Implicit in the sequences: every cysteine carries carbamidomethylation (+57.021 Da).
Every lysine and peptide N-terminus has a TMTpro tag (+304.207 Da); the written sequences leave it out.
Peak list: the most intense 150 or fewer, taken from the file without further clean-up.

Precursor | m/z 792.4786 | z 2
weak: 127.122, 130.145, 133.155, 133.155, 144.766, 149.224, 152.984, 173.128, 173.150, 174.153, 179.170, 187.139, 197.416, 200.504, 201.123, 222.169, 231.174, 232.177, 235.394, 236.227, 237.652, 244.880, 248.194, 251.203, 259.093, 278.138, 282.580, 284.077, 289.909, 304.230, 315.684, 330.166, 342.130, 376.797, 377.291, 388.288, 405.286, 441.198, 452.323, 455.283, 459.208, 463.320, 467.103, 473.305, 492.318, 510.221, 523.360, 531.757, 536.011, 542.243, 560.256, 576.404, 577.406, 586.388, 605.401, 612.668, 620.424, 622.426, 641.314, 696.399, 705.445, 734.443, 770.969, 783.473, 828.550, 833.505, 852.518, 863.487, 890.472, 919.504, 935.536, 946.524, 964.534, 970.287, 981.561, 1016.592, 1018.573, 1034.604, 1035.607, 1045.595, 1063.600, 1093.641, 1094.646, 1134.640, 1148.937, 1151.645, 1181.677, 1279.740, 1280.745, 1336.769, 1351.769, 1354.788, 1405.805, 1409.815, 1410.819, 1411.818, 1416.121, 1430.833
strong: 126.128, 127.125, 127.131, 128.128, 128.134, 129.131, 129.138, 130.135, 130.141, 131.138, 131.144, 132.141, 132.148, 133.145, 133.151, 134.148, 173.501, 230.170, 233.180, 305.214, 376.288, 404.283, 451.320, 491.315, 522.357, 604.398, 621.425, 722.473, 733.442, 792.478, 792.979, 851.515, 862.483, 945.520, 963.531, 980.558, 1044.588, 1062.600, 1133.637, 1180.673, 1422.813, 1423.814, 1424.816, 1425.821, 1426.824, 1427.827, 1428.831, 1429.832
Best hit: VSIEETVAK
Conf.: almost certain, 99%
Molecular formula: C58[13C]14H124N12[15N]4O22 | Calculated monoisotopic mass: 1582.9427 Da | Precursor error: -0.0 ppm | Cleavages seen: 8 of 8 | Organism: Rattus norvegicus | Order not shown by the fragments: none
Peak identities:
451.32: y1
522.36: y2
621.43: y3
722.47: y4
851.52: y5
980.56: y6
1093.64: y7
1180.67: y8
404.28: b1
491.32: b2
604.40: b3
733.44: b4
862.48: b5
963.53: b6
1062.60: b7
1133.64: b8
705.45: y4-NH3
833.51: y5-H2O
473.31: b2-H2O
586.39: b3-H2O
945.52: b6-H2O
1044.59: b7-H2O
376.29: a1
463.32: a2
576.40: a3
935.54: a6
1034.60: a7
783.47: parent-H2O^2
792.48: parent^2
173.13: internal-SI-CO
201.12: internal-SI
259.09: internal-EE
330.17: internal-SIE
459.21: internal-SIEE
305.21: whole tag
126.13: reporter ion
127.12: reporter ion
127.13: reporter ion
127.13: reporter ion
128.13: reporter ion
128.13: reporter ion
129.13: reporter ion
129.14: reporter ion
130.14: reporter ion
130.14: reporter ion
130.15: reporter ion
131.14: reporter ion
131.14: reporter ion
132.14: reporter ion
132.15: reporter ion
133.15: reporter ion
133.15: reporter ion
133.16: reporter ion
133.16: reporter ion
134.15: reporter ion
377.29: a1 M+1
405.29: b1 M+1
452.32: y1 M+1
492.32: b2 M+1
523.36: y2 M+1
577.41: a3 M+1
605.40: b3 M+1
622.43: y3 M+1
734.44: b4 M+1
792.98: parent^2 M+1
852.52: y5 M+1
863.49: b5 M+1
946.52: b6-H2O M+1
964.53: b6 M+1
981.56: y6 M+1
1035.61: a7 M+1
1045.60: b7-H2O M+1
1063.60: b7 M+1
1094.65: y7 M+1
1134.64: b8 M+1
1181.68: y8 M+1

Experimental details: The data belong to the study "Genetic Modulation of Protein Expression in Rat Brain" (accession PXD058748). The sample is from Rattus norvegicus. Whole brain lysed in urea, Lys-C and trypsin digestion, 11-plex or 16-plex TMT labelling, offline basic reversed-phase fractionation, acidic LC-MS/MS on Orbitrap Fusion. Conditions of this sample: material: whole brain. Protein cleavage by trypsin. Precursors were fragmented using HCD; instrument: Orbitrap Fusion.